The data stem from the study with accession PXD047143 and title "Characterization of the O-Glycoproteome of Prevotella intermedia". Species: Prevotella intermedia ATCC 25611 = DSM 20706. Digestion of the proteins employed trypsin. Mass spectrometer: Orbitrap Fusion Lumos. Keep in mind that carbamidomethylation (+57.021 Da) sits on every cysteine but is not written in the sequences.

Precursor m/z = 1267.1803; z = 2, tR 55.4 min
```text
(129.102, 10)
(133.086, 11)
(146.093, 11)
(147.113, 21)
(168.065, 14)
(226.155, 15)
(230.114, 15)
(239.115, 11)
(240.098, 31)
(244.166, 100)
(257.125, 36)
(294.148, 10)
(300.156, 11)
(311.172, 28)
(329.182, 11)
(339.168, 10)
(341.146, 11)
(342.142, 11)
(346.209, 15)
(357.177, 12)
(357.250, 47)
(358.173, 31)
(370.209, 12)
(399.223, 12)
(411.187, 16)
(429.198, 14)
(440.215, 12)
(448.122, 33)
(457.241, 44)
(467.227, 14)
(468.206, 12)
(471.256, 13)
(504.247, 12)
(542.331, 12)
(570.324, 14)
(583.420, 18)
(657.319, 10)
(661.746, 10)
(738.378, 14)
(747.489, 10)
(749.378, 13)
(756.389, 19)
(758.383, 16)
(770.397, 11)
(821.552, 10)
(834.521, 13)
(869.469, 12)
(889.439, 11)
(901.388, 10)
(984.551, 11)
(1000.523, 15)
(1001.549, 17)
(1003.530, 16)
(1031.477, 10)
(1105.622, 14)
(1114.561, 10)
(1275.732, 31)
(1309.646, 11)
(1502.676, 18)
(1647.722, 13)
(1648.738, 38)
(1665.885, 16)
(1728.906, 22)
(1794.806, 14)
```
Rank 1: VTQQIDALEIM[Oxidation]GINSASYLILPK
Estimated probability: 0.99
Modifications: oxidation on M11; Chemical formula: C113H189N27O36S; Error: -1.9 ppm; Bonds covered: 11 of 22; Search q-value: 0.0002; Measured neutral mass: 2532.346 Da
What each peak is:
y1+ +K	147.113
y2+ +P	244.166
y3+ +L	357.250
y5+ +LI	583.420
y10+	1105.622
y12+ +GI	1275.732
b3+ +VTQ	329.182
b4+ +Q	457.241
b5+ +I	570.324
b7+ +DA	756.389
b8+ +L	869.469
y1-H2O+	129.102
y2-H2O+	226.155
b3-H2O+	311.172
b4-NH3+	440.215
b7-H2O+	738.378
a5+	542.331
internal IDA	300.156
internal QID	357.177
internal TQQ	358.173
internal QQI	370.209
internal DALE	429.198
internal TQQI	471.256